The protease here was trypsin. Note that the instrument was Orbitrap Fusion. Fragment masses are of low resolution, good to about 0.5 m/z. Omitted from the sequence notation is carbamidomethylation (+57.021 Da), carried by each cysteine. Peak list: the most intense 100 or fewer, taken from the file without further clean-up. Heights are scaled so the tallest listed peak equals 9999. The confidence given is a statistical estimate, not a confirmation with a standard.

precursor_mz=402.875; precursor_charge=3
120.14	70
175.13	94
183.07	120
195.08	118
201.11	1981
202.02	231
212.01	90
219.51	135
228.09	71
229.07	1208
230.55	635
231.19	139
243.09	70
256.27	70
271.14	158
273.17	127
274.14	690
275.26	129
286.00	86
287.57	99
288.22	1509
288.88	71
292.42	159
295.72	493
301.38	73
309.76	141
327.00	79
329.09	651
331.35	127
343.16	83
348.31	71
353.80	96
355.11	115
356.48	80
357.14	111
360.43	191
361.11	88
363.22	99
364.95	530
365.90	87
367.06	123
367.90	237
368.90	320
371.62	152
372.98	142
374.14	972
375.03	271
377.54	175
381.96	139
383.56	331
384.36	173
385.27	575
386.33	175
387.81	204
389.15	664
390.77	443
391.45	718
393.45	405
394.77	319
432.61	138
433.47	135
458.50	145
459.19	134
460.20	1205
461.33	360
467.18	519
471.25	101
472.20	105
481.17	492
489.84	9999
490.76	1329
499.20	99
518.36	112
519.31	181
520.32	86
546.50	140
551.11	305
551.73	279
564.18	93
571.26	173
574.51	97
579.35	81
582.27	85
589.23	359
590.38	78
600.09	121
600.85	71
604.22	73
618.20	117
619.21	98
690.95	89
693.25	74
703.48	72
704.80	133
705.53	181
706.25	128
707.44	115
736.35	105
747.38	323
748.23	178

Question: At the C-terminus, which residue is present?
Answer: That is arginine (R).

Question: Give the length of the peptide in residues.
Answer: Length: 10 residues.

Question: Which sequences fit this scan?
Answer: DLNKFEADVR
Posterior probability: 99%

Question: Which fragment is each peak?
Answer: 201.11 (a2+) | 229.07 (b2+) | 230.55 (y4++) | 274.14 (y2+) | 374.14 (b6++) | 389.15 (y3+) | 460.20 (y4+) | 461.33 (y4+ isotope) | 467.18 (b8++) | 489.84 (y8++) | 589.23 (y5+) | 590.38 (y5+ isotope) | 747.38 (b6+) | 748.23 (b6+ isotope)

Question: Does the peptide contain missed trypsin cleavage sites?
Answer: 1, located after K4.

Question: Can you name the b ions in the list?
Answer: b2, b6 and b8.